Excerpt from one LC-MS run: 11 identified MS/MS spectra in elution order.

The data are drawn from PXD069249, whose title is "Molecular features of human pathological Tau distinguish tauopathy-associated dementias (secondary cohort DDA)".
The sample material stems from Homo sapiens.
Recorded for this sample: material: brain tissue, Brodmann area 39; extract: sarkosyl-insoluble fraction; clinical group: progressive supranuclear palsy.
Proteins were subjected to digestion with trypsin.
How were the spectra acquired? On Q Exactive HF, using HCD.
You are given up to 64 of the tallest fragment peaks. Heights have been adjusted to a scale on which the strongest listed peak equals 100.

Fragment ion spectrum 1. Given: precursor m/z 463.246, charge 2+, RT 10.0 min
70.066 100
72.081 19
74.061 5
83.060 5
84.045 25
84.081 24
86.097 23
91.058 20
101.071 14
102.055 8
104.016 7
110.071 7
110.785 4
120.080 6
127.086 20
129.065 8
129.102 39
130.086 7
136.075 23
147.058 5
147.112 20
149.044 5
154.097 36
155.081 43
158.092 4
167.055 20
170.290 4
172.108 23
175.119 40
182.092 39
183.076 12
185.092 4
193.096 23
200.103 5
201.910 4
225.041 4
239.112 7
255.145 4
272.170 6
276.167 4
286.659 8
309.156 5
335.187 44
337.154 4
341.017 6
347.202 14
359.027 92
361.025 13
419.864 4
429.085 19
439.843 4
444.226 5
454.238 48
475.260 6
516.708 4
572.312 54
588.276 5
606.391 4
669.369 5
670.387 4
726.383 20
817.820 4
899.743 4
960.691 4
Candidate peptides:
  QAGPPQATR, 0.99
Precursor neutral mass: 924.477 Da
Order not shown by the fragments: Q1-A2
Identified fragments: y1 = 175.119; y2 = 276.167; y3 = 347.202; y4 = 475.260; y5 = 572.312; y5²⁺ = 286.659; y6 = 669.369; y6²⁺ = 335.187; y7 = 726.383; b2 = 200.103; y1-NH3 = 158.092; b2-H2O = 182.092; b2-NH3 = 183.076; b3-H2O = 239.112; b4-NH3 = 337.154; a1 = 101.071; a2 = 172.108; p-H2O²⁺ = 454.238; internal-GP-CO = 127.086; internal-AG = 129.065; internal-GP = 155.081; immonium P = 70.066; immonium T = 74.061; immonium Q-NH3 = 84.045

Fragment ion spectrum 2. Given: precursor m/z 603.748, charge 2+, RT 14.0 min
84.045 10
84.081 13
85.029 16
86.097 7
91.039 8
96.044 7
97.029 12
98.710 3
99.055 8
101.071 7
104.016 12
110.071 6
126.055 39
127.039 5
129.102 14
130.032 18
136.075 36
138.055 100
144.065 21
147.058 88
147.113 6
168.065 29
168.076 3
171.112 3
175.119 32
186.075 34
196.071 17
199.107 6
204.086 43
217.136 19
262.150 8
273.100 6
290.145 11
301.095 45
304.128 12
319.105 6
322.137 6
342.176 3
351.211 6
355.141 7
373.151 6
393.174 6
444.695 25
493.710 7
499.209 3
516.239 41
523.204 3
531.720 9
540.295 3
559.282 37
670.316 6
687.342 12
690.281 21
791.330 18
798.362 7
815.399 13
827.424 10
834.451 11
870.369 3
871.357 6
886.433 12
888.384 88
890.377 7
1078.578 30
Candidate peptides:
  GSC(pam)PTC(pam)PEDR, 0.99
Precursor neutral mass: 1205.481 Da
Order not shown by the fragments: G1-S2, P7-E8
Identified fragments: y1 = 175.119; y2 = 290.145; y4 = 516.239; y5 = 690.281; y6 = 791.330; y7 = 888.384; y7²⁺ = 444.695; y8²⁺ = 531.720; b3 = 319.105; y4-NH3 = 499.209; y7-H2O = 870.369; y7-NH3 = 871.357; y8-NH3²⁺ = 523.204; b3-H2O = 301.095; internal-C(pam)PT-H2O = 355.141; internal-C(pam)PT = 373.151; immonium E-H2O = 84.045

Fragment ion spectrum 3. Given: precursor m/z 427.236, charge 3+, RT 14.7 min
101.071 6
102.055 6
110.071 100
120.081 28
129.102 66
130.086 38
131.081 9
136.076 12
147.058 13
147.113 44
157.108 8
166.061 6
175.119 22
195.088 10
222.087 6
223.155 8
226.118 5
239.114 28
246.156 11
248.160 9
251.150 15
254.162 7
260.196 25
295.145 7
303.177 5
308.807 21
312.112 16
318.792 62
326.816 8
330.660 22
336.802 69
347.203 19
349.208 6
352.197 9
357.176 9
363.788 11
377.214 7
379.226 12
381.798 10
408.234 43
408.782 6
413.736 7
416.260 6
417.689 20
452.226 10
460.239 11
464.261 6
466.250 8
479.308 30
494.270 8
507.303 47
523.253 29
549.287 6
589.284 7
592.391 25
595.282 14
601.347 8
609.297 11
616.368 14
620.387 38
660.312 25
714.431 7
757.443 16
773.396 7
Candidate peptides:
  RPPGVLHC(pam)TTK, 0.99
Precursor neutral mass: 1278.686 Da
Order not shown by the fragments: R1-P2, P3-G4
Identified fragments: y1 = 147.113; y2 = 248.160; y3 = 349.208; y4 = 523.253; y5 = 660.312; y5²⁺ = 330.660; y6 = 773.396; b2 = 254.162; b4 = 408.234; b5 = 507.303; b6 = 620.387; b7 = 757.443; b7²⁺ = 379.226; b8²⁺ = 466.250; y1-H2O = 129.102; y1-NH3 = 130.086; a5 = 479.308; a6 = 592.391; internal-PPGVLH = 601.347; immonium H = 110.071

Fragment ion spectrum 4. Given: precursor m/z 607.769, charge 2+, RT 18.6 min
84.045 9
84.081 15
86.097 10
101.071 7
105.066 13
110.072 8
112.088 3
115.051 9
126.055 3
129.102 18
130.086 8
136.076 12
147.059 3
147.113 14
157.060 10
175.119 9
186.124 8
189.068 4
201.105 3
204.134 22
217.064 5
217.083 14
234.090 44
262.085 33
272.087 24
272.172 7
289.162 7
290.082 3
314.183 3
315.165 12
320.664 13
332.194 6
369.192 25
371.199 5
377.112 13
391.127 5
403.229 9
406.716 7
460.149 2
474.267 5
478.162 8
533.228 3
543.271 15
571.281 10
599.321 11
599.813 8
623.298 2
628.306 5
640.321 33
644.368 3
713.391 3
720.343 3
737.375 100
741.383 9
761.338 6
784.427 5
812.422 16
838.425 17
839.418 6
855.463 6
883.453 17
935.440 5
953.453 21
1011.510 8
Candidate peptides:
  SC(pam)DTPPPC(pam)PR, 0.99
Precursor neutral mass: 1213.523 Da
Order not shown by the fragments: S1-C2, P7-C8
Identified fragments: y1 = 175.119; y2 = 272.172; y4 = 543.271; y5 = 640.321; y5²⁺ = 320.664; y6 = 737.375; y6²⁺ = 369.192; y7 = 838.425; y8 = 953.453; b2 = 262.085; b3 = 377.112; b4 = 478.162; y5-NH3 = 623.298; y6-NH3 = 720.343; y8-H2O = 935.440; b4-H2O = 460.149; a2 = 234.090; internal-DT = 217.083; internal-C(pam)D = 290.082; internal-C(pam)DT = 391.127; immonium R-NH3 = 112.088

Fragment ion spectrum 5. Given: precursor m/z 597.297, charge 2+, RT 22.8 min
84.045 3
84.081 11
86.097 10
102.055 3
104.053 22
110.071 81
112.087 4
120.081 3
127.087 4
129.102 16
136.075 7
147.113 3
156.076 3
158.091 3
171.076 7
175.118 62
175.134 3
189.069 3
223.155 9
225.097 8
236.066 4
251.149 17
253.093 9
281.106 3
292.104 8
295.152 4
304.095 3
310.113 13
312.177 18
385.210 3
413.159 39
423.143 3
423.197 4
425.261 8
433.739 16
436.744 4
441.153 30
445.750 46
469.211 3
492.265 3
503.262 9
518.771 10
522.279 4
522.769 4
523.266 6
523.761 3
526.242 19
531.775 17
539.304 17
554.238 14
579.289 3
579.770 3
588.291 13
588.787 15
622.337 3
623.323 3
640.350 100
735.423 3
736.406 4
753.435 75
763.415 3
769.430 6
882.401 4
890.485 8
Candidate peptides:
  MGDHLTNLHR, 0.99
Precursor neutral mass: 1192.579 Da
Order not shown by the fragments: none
Identified fragments: y1 = 175.118; y2 = 312.177; y3 = 425.261; y4 = 539.304; y5 = 640.350; y6 = 753.435; y7 = 890.485; y7²⁺ = 445.750; y8²⁺ = 503.262; y9²⁺ = 531.775; b2 = 189.069; b3 = 304.095; b4 = 441.153; b5 = 554.238; y1-NH3 = 158.091; y2-NH3 = 295.152; y4-NH3 = 522.279; y5-H2O = 622.337; y5-NH3 = 623.323; y6-H2O = 735.423; y6-NH3 = 736.406; y7-H2O²⁺ = 436.744; y9-H2O²⁺ = 522.769; y9-NH3²⁺ = 523.266; b4-H2O = 423.143; a4 = 413.159; a5 = 526.242; p-H2O²⁺ = 588.291; internal-HL-CO = 223.155; internal-DH-CO = 225.097; internal-HL = 251.149; internal-DH = 253.093; internal-GDH = 310.113; internal-GDHL = 423.197; immonium L/I = 86.097; immonium M = 104.053; immonium H = 110.071; immonium R-NH3 = 112.087; p-H2O²⁺ iso1 = 588.787

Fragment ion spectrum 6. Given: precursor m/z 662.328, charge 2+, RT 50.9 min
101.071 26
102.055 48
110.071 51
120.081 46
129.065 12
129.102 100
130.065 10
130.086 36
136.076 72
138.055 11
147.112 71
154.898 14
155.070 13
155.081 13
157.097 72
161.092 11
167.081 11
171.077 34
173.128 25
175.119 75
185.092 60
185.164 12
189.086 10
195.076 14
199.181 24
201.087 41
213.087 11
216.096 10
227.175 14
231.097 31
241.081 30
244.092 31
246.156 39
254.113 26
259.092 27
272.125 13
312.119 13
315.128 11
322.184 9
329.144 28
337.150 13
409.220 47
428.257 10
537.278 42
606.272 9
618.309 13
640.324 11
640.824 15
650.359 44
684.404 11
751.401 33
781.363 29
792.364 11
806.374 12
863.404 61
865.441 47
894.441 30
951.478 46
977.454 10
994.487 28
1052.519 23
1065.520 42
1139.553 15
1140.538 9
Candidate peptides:
  SPSTGLYDNLEK, 0.99
Precursor neutral mass: 1322.641 Da
Order not shown by the fragments: S1-P2, D8-E11
Identified fragments: y1 = 147.112; y5 = 618.309; y6 = 781.363; y7 = 894.441; y8 = 951.478; y9 = 1052.519; y10 = 1139.553; b2 = 185.092; b3 = 272.125; y1-H2O = 129.102; y1-NH3 = 130.086; b2-H2O = 167.081; b3-H2O = 254.113; a2 = 157.097; immonium E = 102.055; immonium Y = 136.076

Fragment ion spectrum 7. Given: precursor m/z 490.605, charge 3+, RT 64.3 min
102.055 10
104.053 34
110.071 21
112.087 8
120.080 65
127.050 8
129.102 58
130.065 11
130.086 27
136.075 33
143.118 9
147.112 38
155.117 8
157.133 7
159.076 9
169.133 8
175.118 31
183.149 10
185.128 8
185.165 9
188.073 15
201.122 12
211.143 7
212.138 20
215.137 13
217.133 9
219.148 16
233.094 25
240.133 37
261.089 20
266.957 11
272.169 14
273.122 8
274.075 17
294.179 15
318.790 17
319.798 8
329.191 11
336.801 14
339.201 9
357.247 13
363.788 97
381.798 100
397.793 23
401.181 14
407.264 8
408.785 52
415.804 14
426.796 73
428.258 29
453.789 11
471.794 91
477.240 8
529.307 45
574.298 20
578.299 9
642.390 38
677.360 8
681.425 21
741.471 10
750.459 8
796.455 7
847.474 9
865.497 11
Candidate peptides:
  MEIATKDPLNPIK, 0.90
Precursor neutral mass: 1468.793 Da
Order not shown by the fragments: M1-E2, I3-K6, P8-N10, P11-I12
Identified fragments: y1 = 147.112; y3 = 357.247; y6 = 681.425; y7 = 796.455; b2 = 261.089; y1-H2O = 129.102; y1-NH3 = 130.086; a2 = 233.094; immonium E = 102.055; immonium M = 104.053

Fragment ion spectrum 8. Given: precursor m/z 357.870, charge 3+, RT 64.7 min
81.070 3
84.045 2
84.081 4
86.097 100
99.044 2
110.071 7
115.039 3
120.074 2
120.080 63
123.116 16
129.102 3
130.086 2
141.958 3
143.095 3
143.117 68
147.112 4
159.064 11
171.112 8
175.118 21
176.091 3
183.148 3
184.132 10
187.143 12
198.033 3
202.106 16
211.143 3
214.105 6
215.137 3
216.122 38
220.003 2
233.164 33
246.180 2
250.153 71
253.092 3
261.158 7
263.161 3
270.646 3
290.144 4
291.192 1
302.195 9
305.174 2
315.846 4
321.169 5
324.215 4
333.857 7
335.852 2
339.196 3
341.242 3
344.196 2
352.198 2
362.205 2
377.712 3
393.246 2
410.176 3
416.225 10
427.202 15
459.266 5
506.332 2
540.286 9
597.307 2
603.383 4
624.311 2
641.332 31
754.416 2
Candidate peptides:
  GLFITIHDR, 0.99
Precursor neutral mass: 1070.588 Da
Order not shown by the fragments: G1-L2
Identified fragments: y1 = 175.118; y2 = 290.144; y3 = 427.202; y3²⁺ = 214.105; y4 = 540.286; y4²⁺ = 270.646; y5 = 641.332; y5²⁺ = 321.169; y6 = 754.416; y6²⁺ = 377.712; b2 = 171.112; y3-NH3 = 410.176; y5-NH3 = 624.311; a2 = 143.117; internal-IT-CO = 187.143; internal-IT = 215.137; internal-LF-CO = 233.164; internal-HD = 253.092; internal-LF = 261.158; internal-FIT-H2O = 344.196; internal-TIH = 352.198; internal-FIT = 362.205; immonium L/I = 86.097; immonium H = 110.071; immonium F = 120.080

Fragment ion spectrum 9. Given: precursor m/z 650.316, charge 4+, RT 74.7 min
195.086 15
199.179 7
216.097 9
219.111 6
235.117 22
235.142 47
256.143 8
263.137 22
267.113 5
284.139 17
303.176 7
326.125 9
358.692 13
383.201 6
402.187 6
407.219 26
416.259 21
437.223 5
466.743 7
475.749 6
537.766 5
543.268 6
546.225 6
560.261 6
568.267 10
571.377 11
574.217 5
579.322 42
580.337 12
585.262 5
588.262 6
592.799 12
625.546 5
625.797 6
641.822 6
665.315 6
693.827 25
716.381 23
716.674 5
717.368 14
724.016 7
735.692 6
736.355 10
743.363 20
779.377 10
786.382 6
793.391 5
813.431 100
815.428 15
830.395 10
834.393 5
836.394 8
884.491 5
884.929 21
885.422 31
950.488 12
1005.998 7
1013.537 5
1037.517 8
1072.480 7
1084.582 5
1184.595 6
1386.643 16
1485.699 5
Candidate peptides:
  VYMGHGGKPWVSDFSHPHYLAGR, 0.99
Precursor neutral mass: 2597.235 Da
Order not shown by the fragments: G4-H5, G6-K8, S12-D13, A21-R23
Identified fragments: y3 = 303.176; y4 = 416.259; y5 = 579.322; y6 = 716.381; y6²⁺ = 358.692; y7 = 813.431; y7²⁺ = 407.219; y8 = 950.488; y8²⁺ = 475.749; y9 = 1037.517; y10 = 1184.595; y10²⁺ = 592.799; y12 = 1386.643; y12²⁺ = 693.827; y13 = 1485.699; y13²⁺ = 743.363; y14²⁺ = 836.394; y15²⁺ = 884.929; y18²⁺ = 1005.998; y20³⁺ = 735.692; y21³⁺ = 779.377; y22⁴⁺ = 625.546; b2 = 263.137; b5 = 588.262; b8 = 830.395; a2 = 235.142; a5 = 560.261; internal-GH = 195.086; internal-HP = 235.117; internal-PW-CO = 256.143; internal-PW = 284.139; internal-MGH = 326.125; internal-PWVSD = 585.262; y22⁴⁺ iso1 = 625.797

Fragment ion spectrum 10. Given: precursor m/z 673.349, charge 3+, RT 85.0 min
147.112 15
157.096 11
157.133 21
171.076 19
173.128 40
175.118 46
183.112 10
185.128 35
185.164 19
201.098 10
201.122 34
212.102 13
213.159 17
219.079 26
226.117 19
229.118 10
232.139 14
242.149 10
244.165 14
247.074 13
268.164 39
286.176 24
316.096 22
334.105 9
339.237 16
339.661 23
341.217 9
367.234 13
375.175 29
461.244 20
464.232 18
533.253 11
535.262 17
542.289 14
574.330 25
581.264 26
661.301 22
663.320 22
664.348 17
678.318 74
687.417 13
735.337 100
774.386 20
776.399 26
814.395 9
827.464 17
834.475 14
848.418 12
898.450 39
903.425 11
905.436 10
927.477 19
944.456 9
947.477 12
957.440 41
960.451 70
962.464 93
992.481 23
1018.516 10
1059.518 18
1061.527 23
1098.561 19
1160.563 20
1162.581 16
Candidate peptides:
  LVAQLDTEGVGSLGPGYEGR, 0.90
Precursor neutral mass: 2017.025 Da
Order not shown by the fragments: L1-V2, A3-G9, G11-S12, G16-E18
Identified fragments: y1 = 175.118; y2 = 232.139; y5 = 581.264; y6 = 678.318; y6²⁺ = 339.661; y7 = 735.337; y8 = 848.418; y10 = 992.481; y18²⁺ = 903.425; b2 = 213.159; b9 = 927.477; y6-NH3 = 661.301; y19-NH3²⁺ = 944.456; a2 = 185.164; internal-GPG = 212.102; internal-LGP = 268.164

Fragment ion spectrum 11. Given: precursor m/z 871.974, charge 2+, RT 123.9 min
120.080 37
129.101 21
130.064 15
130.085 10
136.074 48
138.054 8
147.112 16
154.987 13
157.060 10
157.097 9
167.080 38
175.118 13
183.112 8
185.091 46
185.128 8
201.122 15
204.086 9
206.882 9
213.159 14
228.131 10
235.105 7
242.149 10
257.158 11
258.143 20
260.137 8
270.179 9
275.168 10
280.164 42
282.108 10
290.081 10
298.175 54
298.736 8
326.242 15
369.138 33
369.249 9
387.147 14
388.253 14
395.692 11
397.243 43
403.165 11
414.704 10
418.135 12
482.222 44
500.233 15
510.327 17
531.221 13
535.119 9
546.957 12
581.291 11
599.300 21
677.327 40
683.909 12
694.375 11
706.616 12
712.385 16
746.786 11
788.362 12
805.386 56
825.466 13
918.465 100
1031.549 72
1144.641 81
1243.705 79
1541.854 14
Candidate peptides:
  SDPSIVLLLQC(pam)DIQK, 0.98
Precursor neutral mass: 1741.933 Da
Order not shown by the fragments: S1-S4, C11-D12
Identified fragments: y1 = 147.112; y2 = 275.168; y3 = 388.253; y5 = 677.327; y6 = 805.386; y7 = 918.465; y8 = 1031.549; y9 = 1144.641; y10 = 1243.705; b4 = 387.147; b5 = 500.233; b6 = 599.300; b7 = 712.385; b8 = 825.466; y1-H2O = 129.101; y1-NH3 = 130.085; y2-H2O = 257.158; y2-NH3 = 258.143; y6-NH3 = 788.362; b3-H2O = 282.108; b4-H2O = 369.138; b5-H2O = 482.222; b6-H2O = 581.291; b7-H2O = 694.375; internal-PS-CO = 157.097; internal-PS-H2O = 167.080; internal-SI-H2O = 183.112; internal-PS = 185.091; internal-SI = 201.122; internal-IV = 213.159; internal-LQ = 242.149; internal-PSI-H2O = 280.164; internal-C(pam)D = 290.081; internal-PSI = 298.175; internal-IVL = 326.242; internal-PSIV = 397.243; internal-C(pam)DI = 403.165; internal-QC(pam)D = 418.135; internal-PSIVL = 510.327; internal-LQC(pam)D = 531.221